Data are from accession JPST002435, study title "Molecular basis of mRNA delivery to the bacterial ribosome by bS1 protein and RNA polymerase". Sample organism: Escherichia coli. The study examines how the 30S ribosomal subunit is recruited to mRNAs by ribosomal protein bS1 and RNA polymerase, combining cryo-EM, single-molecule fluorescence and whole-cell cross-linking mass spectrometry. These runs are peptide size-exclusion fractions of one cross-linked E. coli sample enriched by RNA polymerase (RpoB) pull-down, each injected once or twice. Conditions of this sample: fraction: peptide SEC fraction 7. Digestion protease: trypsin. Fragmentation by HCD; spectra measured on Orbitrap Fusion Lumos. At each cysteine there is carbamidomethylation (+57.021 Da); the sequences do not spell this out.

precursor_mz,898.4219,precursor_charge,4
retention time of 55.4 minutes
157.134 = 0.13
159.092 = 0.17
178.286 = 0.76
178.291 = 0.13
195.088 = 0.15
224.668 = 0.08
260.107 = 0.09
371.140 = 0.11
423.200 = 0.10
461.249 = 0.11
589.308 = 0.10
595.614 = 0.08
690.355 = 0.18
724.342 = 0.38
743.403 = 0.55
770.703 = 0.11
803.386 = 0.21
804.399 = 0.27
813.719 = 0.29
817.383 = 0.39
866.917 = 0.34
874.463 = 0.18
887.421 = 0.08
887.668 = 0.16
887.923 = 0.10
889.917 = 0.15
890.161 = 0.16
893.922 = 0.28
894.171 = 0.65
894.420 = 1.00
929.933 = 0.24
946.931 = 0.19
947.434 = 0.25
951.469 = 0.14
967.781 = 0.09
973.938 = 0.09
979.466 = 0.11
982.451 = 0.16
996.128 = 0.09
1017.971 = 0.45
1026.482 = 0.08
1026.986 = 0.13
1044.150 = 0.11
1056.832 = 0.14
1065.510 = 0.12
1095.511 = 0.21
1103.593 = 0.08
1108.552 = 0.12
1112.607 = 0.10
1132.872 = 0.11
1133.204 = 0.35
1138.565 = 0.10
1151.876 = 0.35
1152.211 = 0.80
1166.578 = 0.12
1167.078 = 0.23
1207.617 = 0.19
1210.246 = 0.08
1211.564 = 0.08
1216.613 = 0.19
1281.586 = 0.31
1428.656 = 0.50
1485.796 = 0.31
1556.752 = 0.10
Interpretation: HGLDNYRGYSLGNWVCAAKFESNFNTQATNR 99%
Formula: C156H228N48O49S | Bond coverage: 18 of 30 | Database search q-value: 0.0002
Peak labels:
461.249  y4
589.308  y5
690.355  y6
804.399  y7
951.469  y8
1065.510  y9
1281.586  y11
1428.656  y12
1556.752  y13
929.933  y16(2+)
979.466  y17(2+)
1056.832  y27(3+)
1132.872  y29(3+)
1151.876  y30(3+)
195.088  b2
423.200  b4
724.342  b13(2+)
817.383  b14(2+)
866.917  b15(2+)
946.931  b16(2+)
982.451  b17(2+)
1017.971  b18(2+)
770.703  b20(3+)
813.719  b21(3+)
967.781  b25(3+)
1044.150  b27(3+)
973.938  b17-NH3(2+)
1211.564  b21-NH3(2+)
893.922  p-H2O(4+)
894.171  p-NH3(4+)
260.107  internal-VC
159.092  imm(W)
894.420  p-NH3(4+) isotope
947.434  b16(2+) isotope
1133.204  y29(3+) isotope
1152.211  y30(3+) isotope